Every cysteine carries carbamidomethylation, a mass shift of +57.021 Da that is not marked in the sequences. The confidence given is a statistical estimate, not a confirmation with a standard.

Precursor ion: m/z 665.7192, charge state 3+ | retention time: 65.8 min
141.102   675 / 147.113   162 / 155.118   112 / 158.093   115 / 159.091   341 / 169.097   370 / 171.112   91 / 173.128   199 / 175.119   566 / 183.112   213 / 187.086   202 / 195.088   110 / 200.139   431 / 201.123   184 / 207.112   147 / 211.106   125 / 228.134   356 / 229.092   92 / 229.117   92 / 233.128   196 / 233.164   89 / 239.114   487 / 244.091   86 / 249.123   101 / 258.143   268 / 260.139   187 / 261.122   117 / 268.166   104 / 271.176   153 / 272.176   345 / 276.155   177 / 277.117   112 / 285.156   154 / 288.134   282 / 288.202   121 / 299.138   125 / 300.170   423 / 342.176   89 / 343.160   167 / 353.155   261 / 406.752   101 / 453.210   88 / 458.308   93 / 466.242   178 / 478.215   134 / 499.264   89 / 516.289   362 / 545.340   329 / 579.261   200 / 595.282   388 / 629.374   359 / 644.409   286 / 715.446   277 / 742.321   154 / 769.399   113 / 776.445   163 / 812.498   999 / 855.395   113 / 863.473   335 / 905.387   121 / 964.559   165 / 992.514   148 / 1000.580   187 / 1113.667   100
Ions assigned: y1 +R at 175.119, y2 +I at 288.202, y4 +AV at 458.308, y5 +S at 545.340, y6 +V at 644.409, y7 +A at 715.446, y8 +P at 812.498, y8^2 at 406.752, y10 +ST at 1000.580, y11 +L at 1113.667, b2 +IW at 300.170, b7 at 769.399, y1-NH3 at 158.093, y2-NH3 at 271.176, a2 at 272.176, internal AVS at 258.143, internal PAV at 268.166, internal NGL at 285.156, immonium W at 159.091
Peptide call: IWIGQNGLLSTPAVSAVIR (99%)
Elemental formula: C91H151N25O25
Calculated mass: 1994.1313 Da
Intensity explained: 36%
Bond coverage: 11 of 18
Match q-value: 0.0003
Order taken from the database: I1-W2, I3-G7, S10-T11, A16-V17
Probably co-isolated: THNLEPYFESFINNLR, charge 3, m/z 665.33; its peaks: b2 at 239.114, b3 at 353.155, b4 at 466.242, y4 at 516.289, b5 at 595.282, y5 at 629.374, y6 at 776.445, b7 at 855.395, y7 at 863.473, y8 at 992.514

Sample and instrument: For digestion, trypsin was used. Fragmentation: HCD.